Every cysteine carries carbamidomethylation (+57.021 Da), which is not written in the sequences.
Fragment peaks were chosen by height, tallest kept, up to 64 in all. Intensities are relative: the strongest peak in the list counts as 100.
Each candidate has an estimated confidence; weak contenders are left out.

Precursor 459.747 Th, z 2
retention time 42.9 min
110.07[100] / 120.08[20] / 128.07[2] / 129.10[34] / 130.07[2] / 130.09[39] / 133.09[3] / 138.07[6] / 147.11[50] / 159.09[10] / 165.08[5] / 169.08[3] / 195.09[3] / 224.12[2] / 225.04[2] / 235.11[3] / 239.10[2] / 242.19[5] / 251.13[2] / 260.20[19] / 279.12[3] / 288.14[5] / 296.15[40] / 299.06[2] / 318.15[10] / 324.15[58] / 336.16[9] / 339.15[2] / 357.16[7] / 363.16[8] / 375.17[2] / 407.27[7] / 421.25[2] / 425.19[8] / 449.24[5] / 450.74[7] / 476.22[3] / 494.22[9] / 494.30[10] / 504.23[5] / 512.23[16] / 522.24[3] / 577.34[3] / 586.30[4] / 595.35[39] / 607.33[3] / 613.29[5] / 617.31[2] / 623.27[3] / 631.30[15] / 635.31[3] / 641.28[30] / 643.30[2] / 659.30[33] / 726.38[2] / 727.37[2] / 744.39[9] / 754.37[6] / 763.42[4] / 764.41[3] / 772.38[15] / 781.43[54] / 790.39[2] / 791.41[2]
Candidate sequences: {"HWTSFLK": "99%"}
Formula: C45H63N11O10 | Explained intensity: 88% | Bond coverage: 6 of 6 | Precursor neutral mass: 917.479 Da | Stretches of unproven order: none
Peak labels:
- immonium H, 110.07
- b2, 324.15
- y6, 781.43
- y1, 147.11
- a2, 296.15
- y1-17, 130.09
- y5, 595.35
- y1-18, 129.10
- b5, 659.30
- b5-18, 641.28
- immonium F, 120.08
- y2, 260.20
- b4, 512.23
- b6, 772.38
- a5, 631.30
- TSF-18 internal, 318.15
- immonium W, 159.09
- y4, 494.30
- b4-18, 494.22
- a6, 744.39
- TSF internal, 336.16
- b3, 425.19
- prec-18^2, 450.74
- WTS-18 internal, 357.16
- y3, 407.27
- b6-18, 754.37
- WT internal, 288.14
- TSFL internal, 449.24
- y2-18, 242.19
- y6-18, 763.42
- WTSF internal, 522.24
- SF internal, 235.11
- y5-18, 577.34
- WTS internal, 375.17

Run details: Material from Homo sapiens was analysed. For digestion, trypsin was used. Method used for fragmentation: HCD.